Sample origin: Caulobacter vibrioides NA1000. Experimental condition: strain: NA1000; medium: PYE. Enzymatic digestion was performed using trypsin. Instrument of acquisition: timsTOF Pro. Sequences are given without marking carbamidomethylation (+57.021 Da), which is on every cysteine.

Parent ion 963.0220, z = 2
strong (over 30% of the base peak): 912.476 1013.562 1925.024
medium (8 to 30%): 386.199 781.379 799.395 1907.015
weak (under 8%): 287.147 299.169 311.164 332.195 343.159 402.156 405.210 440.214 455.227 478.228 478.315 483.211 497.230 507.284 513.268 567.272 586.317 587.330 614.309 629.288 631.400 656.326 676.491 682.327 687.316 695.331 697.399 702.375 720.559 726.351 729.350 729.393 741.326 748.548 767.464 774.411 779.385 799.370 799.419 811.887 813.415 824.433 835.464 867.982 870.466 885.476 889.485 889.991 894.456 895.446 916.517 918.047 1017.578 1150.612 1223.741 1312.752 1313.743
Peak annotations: 702.375 -> y6; 916.517 -> y8; 1013.562 -> y9; 507.284 -> y9(2+); 386.199 -> b5; 614.309 -> b7; 799.395 -> b9; 912.476 -> b10; 889.485 -> b18(2+); 483.211 -> b6-H2O; 781.379 -> b9-H2O; 894.456 -> b10-H2O; 895.446 -> b10-NH3; 586.317 -> a7; 1925.024 -> prec; 299.169 -> internal LNA; 343.159 -> internal DLN; 889.991 -> b18(2+)+i
Putative peptide: GSAAVDLNAIPTIALDRVE
Confidence: 90%
Next best: nothing close
Mods: none | Calculated monoisotopic mass: 1924.0266 Da | Explained intensity: 58% | Cleavages seen: 7 of 18 | Source protein: TonB-dependent outer membrane receptor (CCNA_01738, A0A0H3C848) | Neutral mass: 1924.029 Da